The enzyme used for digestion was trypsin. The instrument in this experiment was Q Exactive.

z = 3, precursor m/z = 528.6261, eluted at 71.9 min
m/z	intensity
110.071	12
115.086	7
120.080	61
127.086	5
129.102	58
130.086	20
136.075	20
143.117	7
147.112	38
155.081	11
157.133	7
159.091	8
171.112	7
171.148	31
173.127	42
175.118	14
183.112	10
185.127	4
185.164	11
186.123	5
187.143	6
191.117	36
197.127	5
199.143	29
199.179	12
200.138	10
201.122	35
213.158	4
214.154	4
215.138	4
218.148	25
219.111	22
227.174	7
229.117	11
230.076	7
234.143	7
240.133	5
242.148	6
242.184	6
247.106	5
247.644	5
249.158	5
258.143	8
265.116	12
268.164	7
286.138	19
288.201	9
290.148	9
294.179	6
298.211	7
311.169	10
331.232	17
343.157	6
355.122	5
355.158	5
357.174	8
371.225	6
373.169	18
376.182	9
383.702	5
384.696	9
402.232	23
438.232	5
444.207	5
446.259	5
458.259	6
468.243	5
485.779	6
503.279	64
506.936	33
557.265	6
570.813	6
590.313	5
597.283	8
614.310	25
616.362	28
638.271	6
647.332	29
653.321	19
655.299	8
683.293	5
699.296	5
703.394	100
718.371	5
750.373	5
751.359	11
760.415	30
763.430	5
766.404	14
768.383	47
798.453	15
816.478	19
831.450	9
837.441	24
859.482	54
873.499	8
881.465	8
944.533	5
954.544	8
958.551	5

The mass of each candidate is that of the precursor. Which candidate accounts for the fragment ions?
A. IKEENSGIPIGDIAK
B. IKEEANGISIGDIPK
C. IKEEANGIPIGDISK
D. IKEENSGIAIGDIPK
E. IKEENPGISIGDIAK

The peptide is IKEENPGISIGDIAK (E). Matching the b and y ions to the spectrum gives 10 for A, 4 for B, 4 for C, 5 for D and 16 for E.

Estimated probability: 99%
What each peak is:
147.112,y1 +K
218.148,y2 +A
331.232,y3 +I
446.259,y4 +D
503.279,y5 +G
616.362,y6 +I
703.394,y7 +S
816.478,y8 +I
873.499,y9 +G
485.779,y10++ +P
242.184,b2 +IK
371.225,b3 +E
614.310,b5 +EN
768.383,b7 +PG
384.696,b7++
881.465,b8 +I
129.102,y1-H2O
130.086,y1-NH3
200.138,y2-H2O
201.122,y2-NH3
597.283,b5-NH3
750.373,b7-H2O
751.359,b7-NH3
376.182,b7-NH3++
240.133,internal-GIS-H2O
258.143,internal-GIS
268.164,internal-PGI
286.138,internal-IGD
357.174,internal-GDIA
373.169,internal-SIGD
Likely also present: LLLQIDNTK, charge 2, m/z 529.32; its peaks: b2 227.174, y5 590.313, y6 718.371, y7 831.450, y8 944.533